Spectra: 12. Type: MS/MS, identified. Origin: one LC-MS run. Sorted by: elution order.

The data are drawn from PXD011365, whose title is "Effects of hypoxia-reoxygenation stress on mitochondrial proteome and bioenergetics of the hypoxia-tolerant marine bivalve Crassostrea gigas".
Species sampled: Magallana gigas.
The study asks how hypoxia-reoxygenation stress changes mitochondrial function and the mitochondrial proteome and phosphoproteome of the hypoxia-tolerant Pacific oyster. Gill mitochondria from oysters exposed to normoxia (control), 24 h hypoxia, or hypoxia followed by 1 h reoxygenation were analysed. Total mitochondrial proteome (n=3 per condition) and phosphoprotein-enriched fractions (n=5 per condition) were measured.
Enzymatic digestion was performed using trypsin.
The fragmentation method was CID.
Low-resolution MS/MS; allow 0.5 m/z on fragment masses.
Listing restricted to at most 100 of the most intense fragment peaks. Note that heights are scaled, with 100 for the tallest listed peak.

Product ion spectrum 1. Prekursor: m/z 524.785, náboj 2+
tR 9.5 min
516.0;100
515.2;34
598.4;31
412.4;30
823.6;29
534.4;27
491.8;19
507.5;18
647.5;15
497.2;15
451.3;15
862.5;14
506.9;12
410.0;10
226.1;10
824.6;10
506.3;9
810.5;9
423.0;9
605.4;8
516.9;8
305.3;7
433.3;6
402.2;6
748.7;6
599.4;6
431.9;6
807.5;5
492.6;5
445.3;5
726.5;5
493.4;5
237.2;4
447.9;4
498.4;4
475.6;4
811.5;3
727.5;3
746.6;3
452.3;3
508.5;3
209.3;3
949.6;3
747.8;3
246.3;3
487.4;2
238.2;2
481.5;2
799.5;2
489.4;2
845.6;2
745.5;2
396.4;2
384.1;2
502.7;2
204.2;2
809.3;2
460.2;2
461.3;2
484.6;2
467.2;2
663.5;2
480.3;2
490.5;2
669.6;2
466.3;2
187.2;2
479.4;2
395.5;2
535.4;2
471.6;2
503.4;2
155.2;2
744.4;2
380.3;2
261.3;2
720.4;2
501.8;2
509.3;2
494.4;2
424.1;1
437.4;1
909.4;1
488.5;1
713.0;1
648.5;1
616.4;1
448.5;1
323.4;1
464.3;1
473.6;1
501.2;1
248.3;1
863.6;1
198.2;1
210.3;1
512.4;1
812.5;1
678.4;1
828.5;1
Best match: VSNTITQTGK (prob. 0.99)
Formula: C43H77N13O17
Protein's organism: Magallana gigas
Peak annotations: 204.2 y2, 305.3 y3, 433.3 y4, 534.4 y5, 647.5 y6, 862.5 y8, 431.9 y8++, 949.6 y9, 423.0 y8-H2O++, 598.4 b6-H2O, 726.5 b7-H2O, 487.4 a5, 516.0 p-H2O++, 535.4 y5 isotope, 648.5 y6 isotope, 863.6 y8 isotope

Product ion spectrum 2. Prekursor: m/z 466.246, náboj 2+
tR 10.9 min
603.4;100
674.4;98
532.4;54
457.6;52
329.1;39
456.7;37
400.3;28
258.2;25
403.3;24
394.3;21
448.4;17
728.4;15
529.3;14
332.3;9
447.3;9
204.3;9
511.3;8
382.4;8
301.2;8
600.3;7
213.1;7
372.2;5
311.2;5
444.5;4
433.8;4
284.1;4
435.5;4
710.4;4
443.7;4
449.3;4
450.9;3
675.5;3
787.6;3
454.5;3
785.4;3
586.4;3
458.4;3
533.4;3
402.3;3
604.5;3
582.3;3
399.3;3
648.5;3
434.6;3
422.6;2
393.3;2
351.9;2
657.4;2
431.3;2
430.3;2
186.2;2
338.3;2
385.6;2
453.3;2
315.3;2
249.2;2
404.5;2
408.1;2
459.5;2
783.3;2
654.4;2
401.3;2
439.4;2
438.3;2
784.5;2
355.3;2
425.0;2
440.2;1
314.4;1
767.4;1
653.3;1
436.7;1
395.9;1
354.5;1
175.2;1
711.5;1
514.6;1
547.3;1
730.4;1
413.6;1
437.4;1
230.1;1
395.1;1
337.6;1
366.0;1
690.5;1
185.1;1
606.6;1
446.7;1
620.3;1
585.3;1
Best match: SGLAAEAQGK (prob. 0.99)
Formula: C38H66N12O15
Peak annotations: 204.3 y2, 332.3 y3, 403.3 y4, 532.4 y5, 603.4 y6, 674.4 y7, 394.3 y8++, 258.2 b3, 329.1 b4, 400.3 b5, 529.3 b6, 600.3 b7, 728.4 b8, 785.4 b9, 186.2 y2-H2O, 586.4 y6-NH3, 657.4 y7-NH3, 311.2 b4-H2O, 382.4 b5-H2O, 511.3 b6-H2O, 582.3 b7-H2O, 710.4 b8-H2O, 301.2 a4, 372.2 a5, 457.6 p-H2O++, 401.3 b5 isotope, 404.5 y4 isotope, 533.4 y5 isotope, 604.5 y6 isotope, 675.5 y7 isotope, 711.5 b8-H2O isotope

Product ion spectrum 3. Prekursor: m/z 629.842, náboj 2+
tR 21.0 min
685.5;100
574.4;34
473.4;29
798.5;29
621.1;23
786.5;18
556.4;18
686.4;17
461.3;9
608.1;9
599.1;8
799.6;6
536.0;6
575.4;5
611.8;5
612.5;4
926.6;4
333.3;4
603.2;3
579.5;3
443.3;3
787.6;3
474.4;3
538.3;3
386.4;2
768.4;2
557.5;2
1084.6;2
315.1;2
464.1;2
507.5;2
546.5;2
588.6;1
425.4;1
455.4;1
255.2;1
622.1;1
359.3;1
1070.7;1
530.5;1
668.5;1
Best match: TSGSKIPDNAIR (prob. 0.99)
Formula: C52H91N17O19
Peak annotations: 359.3 y3, 473.4 y4, 685.5 y6, 798.5 y7, 926.6 y8, 464.1 y8++, 536.0 y10++, 579.5 y11++, 333.3 b4, 461.3 b5, 574.4 b6, 786.5 b8, 1084.6 b11, 455.4 y4-H2O, 315.1 b4-H2O, 443.3 b5-H2O, 556.4 b6-H2O, 768.4 b8-H2O, 621.1 p-H2O++, 474.4 y4 isotope, 575.4 b6 isotope, 686.4 y6 isotope, 787.6 b8 isotope, 799.6 y7 isotope

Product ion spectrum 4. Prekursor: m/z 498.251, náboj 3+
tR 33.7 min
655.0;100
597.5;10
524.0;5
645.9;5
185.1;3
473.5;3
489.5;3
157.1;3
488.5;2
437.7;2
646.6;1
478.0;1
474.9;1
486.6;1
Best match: AIDFTAEQENAKR (prob. 0.99)
Formula: C63H101N19O23
Protein's organism: Magallana gigas
Peak annotations: 488.5 y4, 473.5 y8++, 524.0 y9++, 597.5 y10++, 655.0 y11++, 185.1 b2, 645.9 y11-H2O++

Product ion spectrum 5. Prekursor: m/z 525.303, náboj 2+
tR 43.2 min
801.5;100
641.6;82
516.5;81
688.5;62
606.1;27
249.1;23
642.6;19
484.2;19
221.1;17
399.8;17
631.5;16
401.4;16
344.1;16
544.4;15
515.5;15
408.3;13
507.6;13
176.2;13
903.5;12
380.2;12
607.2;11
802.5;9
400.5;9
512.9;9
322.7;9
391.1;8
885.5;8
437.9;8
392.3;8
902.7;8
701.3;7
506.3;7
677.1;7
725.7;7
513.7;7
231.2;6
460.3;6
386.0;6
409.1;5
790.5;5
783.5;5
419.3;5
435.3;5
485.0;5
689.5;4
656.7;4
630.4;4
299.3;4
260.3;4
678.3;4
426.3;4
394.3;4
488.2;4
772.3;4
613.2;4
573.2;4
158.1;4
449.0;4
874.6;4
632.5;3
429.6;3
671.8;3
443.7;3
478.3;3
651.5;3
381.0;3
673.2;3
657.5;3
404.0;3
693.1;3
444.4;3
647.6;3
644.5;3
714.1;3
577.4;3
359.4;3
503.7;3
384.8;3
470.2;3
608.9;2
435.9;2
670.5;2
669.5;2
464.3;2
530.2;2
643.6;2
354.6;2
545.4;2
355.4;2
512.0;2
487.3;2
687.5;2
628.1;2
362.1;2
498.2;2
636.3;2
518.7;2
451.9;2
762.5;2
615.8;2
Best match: FTLGSGQVIK (prob. 0.99)
Formula: C48H80N12O14
Peak annotations: 260.3 y2, 487.3 y4, 544.4 y5, 631.5 y6, 688.5 y7, 801.5 y8, 249.1 b2, 419.3 b4, 506.3 b5, 790.5 b8, 903.5 b9, 783.5 y8-H2O, 231.2 b2-H2O, 344.1 b3-H2O, 221.1 a2, 401.4 y8++ or b4-H2O, 885.5 b9-H2O or y9-NH3, 516.5 p-H2O++, 632.5 y6 isotope, 689.5 y7 isotope, 802.5 y8 isotope

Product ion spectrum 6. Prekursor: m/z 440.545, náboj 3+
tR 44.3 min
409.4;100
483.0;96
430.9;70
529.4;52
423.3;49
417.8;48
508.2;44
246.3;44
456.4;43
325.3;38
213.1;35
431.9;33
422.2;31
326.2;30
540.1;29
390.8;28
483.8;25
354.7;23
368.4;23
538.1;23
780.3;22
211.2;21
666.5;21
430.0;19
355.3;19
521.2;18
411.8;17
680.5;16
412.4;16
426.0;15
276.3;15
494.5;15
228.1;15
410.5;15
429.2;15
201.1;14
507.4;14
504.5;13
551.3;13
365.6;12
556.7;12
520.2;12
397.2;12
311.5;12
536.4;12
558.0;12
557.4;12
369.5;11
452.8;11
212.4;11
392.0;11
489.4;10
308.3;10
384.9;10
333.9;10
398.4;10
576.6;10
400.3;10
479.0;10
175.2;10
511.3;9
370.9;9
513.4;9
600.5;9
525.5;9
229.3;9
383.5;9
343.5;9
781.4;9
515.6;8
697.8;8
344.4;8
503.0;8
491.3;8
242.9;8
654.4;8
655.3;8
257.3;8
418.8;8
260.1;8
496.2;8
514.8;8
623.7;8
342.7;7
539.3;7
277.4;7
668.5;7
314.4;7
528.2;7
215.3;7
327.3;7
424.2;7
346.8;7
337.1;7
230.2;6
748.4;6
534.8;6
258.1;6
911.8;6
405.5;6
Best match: YVFQQNMYAR (prob. 0.99)
Formula: C60H86N16O16S
Peak annotations: 175.2 y1, 246.3 y2, 409.4 y3, 540.1 y4, 654.4 y5, 529.4 y8++, 333.9 b5++, 780.3 b6, 390.8 b6++, 456.4 b7++, 538.1 b8++ or b4, 410.5 y3 isotope, 781.4 b6 isotope

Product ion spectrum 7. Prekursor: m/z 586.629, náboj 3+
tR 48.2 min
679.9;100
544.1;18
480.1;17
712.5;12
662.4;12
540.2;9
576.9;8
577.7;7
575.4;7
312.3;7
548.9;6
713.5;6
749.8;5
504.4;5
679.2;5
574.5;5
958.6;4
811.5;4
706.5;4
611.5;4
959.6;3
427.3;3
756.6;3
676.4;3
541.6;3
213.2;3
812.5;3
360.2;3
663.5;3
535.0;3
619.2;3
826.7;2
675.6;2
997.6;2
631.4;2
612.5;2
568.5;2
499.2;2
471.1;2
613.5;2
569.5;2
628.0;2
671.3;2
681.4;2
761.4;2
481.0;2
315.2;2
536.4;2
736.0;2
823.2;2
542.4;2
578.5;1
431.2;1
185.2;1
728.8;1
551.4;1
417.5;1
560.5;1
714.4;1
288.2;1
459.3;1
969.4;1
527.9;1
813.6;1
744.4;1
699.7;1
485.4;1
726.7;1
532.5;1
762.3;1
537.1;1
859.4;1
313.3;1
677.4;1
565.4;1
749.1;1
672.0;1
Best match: IFDKDGTGYVSASELR (prob. 0.90)
Formula: C77H120N20O27
Peak annotations: 575.4 y5, 662.4 y6, 676.4 b6, 997.6 b9, 499.2 b9++, 540.2 b10-H2O++ or b10-NH3++, 663.5 y6 isotope, 677.4 b6 isotope

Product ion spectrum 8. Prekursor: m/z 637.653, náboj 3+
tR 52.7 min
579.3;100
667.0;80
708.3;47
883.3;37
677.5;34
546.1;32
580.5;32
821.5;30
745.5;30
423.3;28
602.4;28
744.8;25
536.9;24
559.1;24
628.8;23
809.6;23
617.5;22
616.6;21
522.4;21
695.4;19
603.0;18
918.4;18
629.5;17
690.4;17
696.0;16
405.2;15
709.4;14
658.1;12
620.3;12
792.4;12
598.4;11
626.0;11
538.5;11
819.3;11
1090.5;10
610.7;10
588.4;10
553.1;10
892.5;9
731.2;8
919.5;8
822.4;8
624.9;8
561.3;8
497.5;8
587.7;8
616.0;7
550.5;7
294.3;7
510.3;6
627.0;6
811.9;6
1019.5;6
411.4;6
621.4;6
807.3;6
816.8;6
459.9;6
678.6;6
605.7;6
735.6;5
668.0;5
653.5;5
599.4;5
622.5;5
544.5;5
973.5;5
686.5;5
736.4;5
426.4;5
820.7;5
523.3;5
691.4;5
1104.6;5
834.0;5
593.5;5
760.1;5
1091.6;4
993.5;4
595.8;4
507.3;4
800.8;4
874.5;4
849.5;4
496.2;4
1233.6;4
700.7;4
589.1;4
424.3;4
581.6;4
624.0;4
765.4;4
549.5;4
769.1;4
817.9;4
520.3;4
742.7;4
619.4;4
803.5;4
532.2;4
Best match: FEDKAVEVTALEGVEM(ox)K (prob. 0.99)
Formula: C83H135N19O30S
Peak annotations: 294.3 y2, 423.3 y3, 522.4 y4, 579.3 y5, 708.3 y6, 821.5 y7, 892.5 y8, 993.5 y9, 497.5 y9++, 520.3 b4, 690.4 b6, 819.3 b7, 918.4 b8, 459.9 b8++, 1019.5 b9, 510.3 b9++, 1090.5 b10, 546.1 b10++, 667.0 b12++, 695.4 b13++, 744.8 b14++, 809.6 b15++, 883.3 b16++, 405.2 y3-H2O, 561.3 y5-H2O, 803.5 y7-H2O, 536.9 b10-H2O++, 658.1 b12-H2O++, 602.4 b11++ or y11-H2O++, 424.3 y3 isotope, 523.3 y4 isotope, 580.5 y5 isotope, 709.4 y6 isotope, 822.4 y7 isotope, 919.5 b8 isotope, 1091.6 b10 isotope

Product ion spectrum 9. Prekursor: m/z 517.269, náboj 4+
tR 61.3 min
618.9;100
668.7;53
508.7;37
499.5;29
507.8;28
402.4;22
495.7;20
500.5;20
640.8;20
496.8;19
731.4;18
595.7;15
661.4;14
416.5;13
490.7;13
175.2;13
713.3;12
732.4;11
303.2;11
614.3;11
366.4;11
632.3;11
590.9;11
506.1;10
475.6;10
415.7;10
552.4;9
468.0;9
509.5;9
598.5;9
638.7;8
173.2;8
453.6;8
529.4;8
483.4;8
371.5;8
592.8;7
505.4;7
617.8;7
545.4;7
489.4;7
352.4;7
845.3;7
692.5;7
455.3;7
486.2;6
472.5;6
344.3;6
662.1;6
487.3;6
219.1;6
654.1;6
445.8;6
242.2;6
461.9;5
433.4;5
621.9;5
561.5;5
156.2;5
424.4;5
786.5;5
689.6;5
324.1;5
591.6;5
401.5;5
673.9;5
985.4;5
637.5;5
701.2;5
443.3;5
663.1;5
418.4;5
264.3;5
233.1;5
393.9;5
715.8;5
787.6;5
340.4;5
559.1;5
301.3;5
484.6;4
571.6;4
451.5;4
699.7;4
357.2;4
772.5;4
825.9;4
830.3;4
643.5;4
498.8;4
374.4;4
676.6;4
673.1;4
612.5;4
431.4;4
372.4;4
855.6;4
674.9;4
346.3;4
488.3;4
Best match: TVTNEWVDAQTEYLIKR (prob. 0.99)
Formula: C92H144N24O30
Peak annotations: 175.2 y1, 303.2 y2, 416.5 y3, 529.4 y4, 692.5 y5, 618.9 y10++, 668.7 y11++, 545.4 b5, 731.4 b6, 366.4 b6++, 508.7 b9++, 173.2 a2

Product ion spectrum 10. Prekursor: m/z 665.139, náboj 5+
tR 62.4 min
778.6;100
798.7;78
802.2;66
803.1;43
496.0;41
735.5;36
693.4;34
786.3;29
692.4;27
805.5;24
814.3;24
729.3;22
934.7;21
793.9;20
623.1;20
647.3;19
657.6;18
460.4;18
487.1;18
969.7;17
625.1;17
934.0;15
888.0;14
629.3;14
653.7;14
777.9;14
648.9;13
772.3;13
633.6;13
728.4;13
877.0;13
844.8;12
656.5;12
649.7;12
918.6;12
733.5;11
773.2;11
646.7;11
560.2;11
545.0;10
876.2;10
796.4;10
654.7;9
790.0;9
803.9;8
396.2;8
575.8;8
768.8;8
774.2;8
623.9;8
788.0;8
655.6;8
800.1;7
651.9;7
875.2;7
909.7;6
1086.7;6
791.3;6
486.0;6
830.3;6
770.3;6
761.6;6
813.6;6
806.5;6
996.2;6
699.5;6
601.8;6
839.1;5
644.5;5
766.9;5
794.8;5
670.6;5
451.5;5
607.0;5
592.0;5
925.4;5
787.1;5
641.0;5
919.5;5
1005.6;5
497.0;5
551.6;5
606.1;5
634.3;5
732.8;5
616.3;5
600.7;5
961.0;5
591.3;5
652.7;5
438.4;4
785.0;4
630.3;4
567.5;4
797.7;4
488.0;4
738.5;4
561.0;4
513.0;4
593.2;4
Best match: DHPSPQEQAEEVKEFDAAYKLPIEKPVIN (prob. 0.99)
Formula: C149H229N37O49
Protein's organism: Magallana gigas
Peak annotations: 699.5 y6, 909.7 y8, 657.6 y11++, 693.4 y12++, 786.3 y14++, 735.5 y19+++, 396.2 b7++, 460.4 b8++, 496.0 b9++, 934.0 b16++, 969.7 b17++

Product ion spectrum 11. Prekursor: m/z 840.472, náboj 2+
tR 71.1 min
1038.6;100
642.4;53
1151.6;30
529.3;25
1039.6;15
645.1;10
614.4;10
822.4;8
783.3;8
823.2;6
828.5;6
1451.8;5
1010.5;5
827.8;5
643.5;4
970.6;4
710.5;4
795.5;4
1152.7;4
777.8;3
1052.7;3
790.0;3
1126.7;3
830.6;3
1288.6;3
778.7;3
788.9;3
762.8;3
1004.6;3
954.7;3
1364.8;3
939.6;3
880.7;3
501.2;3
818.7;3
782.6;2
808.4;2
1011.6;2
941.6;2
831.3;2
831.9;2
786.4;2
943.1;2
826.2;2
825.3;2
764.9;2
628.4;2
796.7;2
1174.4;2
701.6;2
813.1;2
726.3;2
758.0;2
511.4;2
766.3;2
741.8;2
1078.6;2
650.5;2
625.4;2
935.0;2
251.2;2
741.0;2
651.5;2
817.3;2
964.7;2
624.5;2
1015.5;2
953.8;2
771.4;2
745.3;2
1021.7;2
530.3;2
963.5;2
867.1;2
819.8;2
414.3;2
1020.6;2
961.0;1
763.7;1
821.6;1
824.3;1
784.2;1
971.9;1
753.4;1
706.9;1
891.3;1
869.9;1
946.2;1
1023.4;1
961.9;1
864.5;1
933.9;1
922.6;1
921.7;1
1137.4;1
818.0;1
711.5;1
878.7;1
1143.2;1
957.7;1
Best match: DYLHLPAEIVPATLK (prob. 0.99)
Formula: C79H126N18O22
Peak annotations: 628.4 y6, 941.6 y9, 1038.6 y10, 1288.6 y12, 645.1 y12++, 701.6 y13++, 642.4 b5, 939.6 b8, 1052.7 b9, 501.2 a4, 614.4 a5, 529.3 y5 or b4, 1151.6 y11 or b10, 643.5 b5 isotope, 1039.6 y10 isotope

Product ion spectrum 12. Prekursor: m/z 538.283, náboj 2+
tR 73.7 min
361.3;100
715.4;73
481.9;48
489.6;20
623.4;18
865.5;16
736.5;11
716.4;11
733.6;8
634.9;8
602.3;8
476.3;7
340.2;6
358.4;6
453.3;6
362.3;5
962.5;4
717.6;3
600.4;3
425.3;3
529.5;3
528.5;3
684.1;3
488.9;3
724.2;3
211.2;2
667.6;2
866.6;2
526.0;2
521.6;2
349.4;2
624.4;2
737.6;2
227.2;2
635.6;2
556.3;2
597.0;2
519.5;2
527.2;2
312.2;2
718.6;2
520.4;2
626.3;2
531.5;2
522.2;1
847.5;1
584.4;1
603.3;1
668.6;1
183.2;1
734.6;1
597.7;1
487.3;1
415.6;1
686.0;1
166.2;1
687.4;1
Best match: LPEIFDWR (prob. 0.99)
Formula: C52H74N12O13
Peak annotations: 361.3 y2, 476.3 y3, 623.4 y4, 736.5 y5, 865.5 y6, 962.5 y7, 481.9 y7++, 211.2 b2, 340.2 b3, 453.3 b4, 600.4 b5, 715.4 b6, 425.3 a4, 529.5 p-H2O++, 362.3 y2 isotope, 624.4 y4 isotope, 716.4 b6 isotope, 737.6 y5 isotope, 866.6 y6 isotope